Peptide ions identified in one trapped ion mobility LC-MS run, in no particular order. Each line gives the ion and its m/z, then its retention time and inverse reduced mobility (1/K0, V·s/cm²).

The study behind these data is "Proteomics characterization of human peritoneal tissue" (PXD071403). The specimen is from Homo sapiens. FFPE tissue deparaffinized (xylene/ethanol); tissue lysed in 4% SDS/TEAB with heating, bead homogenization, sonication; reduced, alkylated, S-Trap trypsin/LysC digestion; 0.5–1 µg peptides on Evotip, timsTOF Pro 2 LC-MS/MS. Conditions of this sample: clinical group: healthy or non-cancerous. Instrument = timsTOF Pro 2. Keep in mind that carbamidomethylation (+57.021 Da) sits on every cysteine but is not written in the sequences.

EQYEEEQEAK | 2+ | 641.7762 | 6.5 min | 0.916
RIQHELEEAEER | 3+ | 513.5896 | 11.0 min | 0.809
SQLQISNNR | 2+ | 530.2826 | 10.8 min | 0.844
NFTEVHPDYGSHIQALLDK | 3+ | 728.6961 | 51.9 min | 0.902
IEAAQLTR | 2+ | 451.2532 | 15.0 min | 0.787
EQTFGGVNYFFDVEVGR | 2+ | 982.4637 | 75.5 min | 1.125
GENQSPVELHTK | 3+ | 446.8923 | 10.3 min | 0.745
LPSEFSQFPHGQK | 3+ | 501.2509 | 34.0 min | 0.763
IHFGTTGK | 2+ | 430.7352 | 8.8 min | 0.761
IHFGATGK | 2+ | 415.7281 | 8.4 min | 0.757
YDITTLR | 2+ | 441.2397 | 32.7 min | 0.788
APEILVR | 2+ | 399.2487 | 22.9 min | 0.782
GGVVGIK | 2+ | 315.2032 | 9.8 min | 0.667
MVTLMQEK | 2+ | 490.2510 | 26.6 min | 0.815
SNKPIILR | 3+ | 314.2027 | 10.6 min | 0.683
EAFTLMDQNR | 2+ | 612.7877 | 36.9 min | 0.878
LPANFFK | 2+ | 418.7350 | 41.0 min | 0.750
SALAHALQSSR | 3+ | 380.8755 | 14.0 min | 0.708
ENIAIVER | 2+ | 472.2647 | 21.7 min | 0.802
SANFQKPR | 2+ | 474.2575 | 4.6 min | 0.819
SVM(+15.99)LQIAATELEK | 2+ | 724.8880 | 49.2 min | 0.989
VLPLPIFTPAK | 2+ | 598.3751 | 67.3 min | 0.887
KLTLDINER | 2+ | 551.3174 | 21.9 min | 0.869
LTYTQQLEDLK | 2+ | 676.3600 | 46.1 min | 0.979
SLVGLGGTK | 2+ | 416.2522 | 22.6 min | 0.760
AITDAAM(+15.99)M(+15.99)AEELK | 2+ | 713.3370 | 34.5 min | 0.980
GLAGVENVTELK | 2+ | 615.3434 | 41.3 min | 0.972
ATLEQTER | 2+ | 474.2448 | 5.9 min | 0.813
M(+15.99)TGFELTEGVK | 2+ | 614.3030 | 36.9 min | 0.914
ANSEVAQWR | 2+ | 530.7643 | 19.1 min | 0.827
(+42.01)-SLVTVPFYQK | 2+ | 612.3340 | 69.7 min | 0.924
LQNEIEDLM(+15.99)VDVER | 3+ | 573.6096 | 58.8 min | 0.857
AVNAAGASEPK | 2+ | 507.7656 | 5.3 min | 0.833
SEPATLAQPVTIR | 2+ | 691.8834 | 33.3 min | 0.952
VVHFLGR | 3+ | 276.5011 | 20.6 min | 0.670